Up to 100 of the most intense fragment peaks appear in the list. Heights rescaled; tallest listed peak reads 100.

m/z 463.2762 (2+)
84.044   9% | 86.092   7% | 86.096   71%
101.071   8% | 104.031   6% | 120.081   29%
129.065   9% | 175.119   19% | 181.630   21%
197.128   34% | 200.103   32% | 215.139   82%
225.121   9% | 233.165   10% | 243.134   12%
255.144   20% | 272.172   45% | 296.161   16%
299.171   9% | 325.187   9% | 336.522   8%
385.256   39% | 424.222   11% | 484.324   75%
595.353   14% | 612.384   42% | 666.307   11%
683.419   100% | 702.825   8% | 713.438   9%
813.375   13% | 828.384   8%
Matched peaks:
84.04 immonium E-18
86.10 immonium L/I
101.07 immonium Q
175.12 y1
200.10 internal AQ
215.14 a2
225.12 b2-18
243.13 b2
255.14 y2-17
272.17 y2
296.16 b3-18
299.17 internal AQV
385.26 y3
424.22 b4-18
484.32 y4
595.35 y5-17
612.38 y5
683.42 y6
Candidate: EIAQVLPR
Chance of being right: 99%
Modifications: none | Molecular formula: C41H72N12O12 | Share of listed intensity explained: 77% | Bonds covered: 6 of 7 | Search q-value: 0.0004 | Residues whose order the peaks leave open: E1-I2

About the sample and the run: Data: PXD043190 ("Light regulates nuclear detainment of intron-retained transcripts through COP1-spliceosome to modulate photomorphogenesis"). The sample was sourced from Arabidopsis thaliana. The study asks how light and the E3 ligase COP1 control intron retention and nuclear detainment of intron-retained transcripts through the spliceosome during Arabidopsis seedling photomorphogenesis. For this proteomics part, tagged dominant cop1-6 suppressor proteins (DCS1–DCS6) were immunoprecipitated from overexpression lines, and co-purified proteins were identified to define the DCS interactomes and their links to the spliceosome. Proteolytic enzyme: trypsin. The instrument was Orbitrap Fusion, and the fragmentation method was HCD.